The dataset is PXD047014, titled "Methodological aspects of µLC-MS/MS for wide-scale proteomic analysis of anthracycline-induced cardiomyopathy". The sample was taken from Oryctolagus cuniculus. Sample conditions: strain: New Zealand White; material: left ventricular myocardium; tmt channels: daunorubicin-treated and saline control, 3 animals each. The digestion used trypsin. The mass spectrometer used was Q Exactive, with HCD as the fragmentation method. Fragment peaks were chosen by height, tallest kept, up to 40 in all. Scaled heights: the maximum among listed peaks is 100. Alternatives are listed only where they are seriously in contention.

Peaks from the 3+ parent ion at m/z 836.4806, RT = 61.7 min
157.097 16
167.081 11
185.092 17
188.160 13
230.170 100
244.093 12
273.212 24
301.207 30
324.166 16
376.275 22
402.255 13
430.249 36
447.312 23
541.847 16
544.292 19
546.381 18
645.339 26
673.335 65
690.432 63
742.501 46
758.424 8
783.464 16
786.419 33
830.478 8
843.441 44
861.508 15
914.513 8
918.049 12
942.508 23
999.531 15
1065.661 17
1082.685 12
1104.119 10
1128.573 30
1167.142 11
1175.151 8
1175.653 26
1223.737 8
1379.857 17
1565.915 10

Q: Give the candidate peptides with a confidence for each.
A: [+229.1629]-AENEIGVGEPSLPSRPVVAK[+229.1629]
Estimated confidence: 0.99

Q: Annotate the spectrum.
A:
y1	376.275
y2	447.312
y3	546.381
y5	742.501
y8	1082.685
y8++	541.847
y11	1379.857
y11++	690.432
y13	1565.915
y13++	783.464
y15++	861.508
y16++	918.049
y19++	1104.119
b1	301.207
b2	430.249
b3	544.292
b4	673.335
b5	786.419
b6	843.441
b7	942.508
b8	999.531
b9	1128.573
y8-NH3	1065.661
a1	273.212
a2	402.255
a4	645.339
a5	758.424
a7	914.513
p-H2O+++	830.478
int(GV)	157.097
int(PS-H2O)	167.081
int(PS)	185.092
int(EN)	244.093
intact tag	230.170

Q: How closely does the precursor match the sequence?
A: m/z (calc) = 836.4793; error = +1.5 ppm.

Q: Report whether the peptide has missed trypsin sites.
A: It has none.

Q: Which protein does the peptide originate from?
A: Titin (Q28733), residues 404 to 423; number of other genes with the same peptide: 1.

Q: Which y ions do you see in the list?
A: y1, y2, y3, y5, y8, y11, y13, y15, y16 and y19.